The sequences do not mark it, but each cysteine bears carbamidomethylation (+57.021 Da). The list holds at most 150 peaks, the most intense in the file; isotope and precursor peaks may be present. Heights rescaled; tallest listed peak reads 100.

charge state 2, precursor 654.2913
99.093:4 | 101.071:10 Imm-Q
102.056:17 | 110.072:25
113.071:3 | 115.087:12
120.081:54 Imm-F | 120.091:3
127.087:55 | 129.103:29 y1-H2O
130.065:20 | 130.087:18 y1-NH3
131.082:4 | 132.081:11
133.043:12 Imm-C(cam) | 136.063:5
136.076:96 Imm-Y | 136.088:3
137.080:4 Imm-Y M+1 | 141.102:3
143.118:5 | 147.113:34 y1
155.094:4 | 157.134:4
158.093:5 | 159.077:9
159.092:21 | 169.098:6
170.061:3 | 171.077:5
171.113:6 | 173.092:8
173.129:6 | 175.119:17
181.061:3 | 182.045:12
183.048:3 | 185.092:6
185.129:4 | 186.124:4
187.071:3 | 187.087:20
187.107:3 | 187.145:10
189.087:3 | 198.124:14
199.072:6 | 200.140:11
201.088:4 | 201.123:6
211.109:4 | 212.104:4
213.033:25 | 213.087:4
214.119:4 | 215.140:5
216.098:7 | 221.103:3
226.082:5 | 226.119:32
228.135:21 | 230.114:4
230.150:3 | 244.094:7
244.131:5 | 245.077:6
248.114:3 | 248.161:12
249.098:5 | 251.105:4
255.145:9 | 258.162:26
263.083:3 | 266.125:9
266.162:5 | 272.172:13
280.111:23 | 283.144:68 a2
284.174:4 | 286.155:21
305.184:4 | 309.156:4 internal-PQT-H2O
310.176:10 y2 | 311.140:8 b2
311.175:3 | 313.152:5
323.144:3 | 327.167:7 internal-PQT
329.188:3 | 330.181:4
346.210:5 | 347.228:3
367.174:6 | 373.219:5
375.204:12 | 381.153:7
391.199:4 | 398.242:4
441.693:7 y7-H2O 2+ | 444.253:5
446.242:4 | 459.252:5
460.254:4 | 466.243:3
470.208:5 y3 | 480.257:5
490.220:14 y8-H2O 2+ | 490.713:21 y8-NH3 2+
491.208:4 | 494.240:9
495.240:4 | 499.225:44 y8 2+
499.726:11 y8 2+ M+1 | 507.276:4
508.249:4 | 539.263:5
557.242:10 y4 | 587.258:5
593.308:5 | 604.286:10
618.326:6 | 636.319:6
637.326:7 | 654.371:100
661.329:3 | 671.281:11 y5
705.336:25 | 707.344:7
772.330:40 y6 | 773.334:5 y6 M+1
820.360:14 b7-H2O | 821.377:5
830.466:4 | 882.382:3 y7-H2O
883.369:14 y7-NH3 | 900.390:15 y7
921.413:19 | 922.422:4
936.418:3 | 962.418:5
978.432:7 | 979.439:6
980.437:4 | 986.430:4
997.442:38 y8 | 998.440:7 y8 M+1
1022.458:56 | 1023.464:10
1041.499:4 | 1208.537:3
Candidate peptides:
1. YFPQTNSCYK	0.99
Modifications: only the fixed ones | Formula: C59H82N14O18S | Share of listed intensity explained: 36% | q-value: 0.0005 | Species: Caenorhabditis elegans | Residues the ladder does not order: Y1-F2

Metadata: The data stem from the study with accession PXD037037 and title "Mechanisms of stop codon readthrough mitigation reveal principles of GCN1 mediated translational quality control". Organisms in this study: Caenorhabditis elegans and Homo sapiens. Digested with trypsin. For these measurements the instrument was Q Exactive HF and fragmentation was done by HCD.